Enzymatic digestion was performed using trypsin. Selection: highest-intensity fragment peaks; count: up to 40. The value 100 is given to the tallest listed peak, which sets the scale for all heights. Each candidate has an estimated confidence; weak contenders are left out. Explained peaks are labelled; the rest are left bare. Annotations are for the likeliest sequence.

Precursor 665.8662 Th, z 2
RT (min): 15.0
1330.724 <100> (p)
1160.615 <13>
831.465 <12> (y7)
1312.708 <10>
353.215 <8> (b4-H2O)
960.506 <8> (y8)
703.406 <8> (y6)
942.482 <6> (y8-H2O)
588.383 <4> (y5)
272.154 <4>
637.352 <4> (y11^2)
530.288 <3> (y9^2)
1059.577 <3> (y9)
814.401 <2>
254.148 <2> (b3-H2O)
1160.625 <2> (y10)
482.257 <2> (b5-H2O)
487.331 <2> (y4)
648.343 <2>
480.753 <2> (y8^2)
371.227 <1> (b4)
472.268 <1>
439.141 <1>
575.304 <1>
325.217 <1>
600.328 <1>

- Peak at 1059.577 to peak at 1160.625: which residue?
  Measured gap 101.048 versus residue mass 101.048: a match to threonine (T).

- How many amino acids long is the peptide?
  Peptide length = 12 residues.

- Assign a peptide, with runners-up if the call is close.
  GLTVEQDTALRK - 0.99